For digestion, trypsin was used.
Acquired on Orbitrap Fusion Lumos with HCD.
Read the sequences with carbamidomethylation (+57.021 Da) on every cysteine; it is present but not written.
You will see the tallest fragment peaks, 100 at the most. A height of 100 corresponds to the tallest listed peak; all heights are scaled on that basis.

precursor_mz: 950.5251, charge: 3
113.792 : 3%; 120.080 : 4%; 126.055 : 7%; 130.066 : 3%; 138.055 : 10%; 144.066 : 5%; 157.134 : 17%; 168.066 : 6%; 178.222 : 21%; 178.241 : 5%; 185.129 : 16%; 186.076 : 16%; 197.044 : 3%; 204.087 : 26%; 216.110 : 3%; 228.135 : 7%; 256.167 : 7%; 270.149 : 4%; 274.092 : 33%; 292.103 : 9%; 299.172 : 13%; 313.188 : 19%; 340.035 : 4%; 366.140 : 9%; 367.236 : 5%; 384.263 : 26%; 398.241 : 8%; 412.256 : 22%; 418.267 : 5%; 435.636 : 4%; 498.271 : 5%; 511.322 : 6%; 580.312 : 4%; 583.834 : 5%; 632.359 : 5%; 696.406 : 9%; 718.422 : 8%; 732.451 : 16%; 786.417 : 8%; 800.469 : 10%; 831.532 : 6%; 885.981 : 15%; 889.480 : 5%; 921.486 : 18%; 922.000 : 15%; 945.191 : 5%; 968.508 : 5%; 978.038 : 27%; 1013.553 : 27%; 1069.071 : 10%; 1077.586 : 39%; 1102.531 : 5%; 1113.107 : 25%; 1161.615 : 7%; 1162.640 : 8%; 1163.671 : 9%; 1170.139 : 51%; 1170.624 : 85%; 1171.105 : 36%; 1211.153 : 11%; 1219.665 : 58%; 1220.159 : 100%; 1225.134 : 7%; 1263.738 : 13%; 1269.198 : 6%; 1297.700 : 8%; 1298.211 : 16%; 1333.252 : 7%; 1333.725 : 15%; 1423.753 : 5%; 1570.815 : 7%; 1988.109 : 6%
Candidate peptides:
- ALAGVVNAQALASIFCPHTKPWVSLAK 0.99
Modified residues: only the fixed ones
Formula: C131H209N35O34S
Precursor mass error: +4.0 ppm
Backbone bonds with an ion: 17 of 26
Stretches of unproven order: A1-L2, S13-I14, H18-K20, P21-V23, S24-K27
Fragment annotation:
imm(F)	120.080
a2	157.134
b2	185.129
int(AGV)	228.135
b3	256.167
b4	313.188
a5	384.263
b5	412.256
y4	418.267
b6	511.322
y10(2+)	583.834
y11(2+)	632.359
b8	696.406
y7	800.469
y15(2+)	885.981
y16(2+)	921.486
y17(2+)	978.038
y18(2+)	1013.553
y19-17(2+)	1069.071
y19(2+)	1077.586
y20(2+)	1113.107
y21-17(2+)	1161.615
y21(2+)	1170.139
y22-17(2+)	1211.153
y22(2+)	1219.665
y22(2+) iso1	1220.159
y11	1263.738
y23(2+)	1269.198
y24(2+)	1297.700
y24(2+) iso1	1298.211
y12	1423.753
y13	1570.815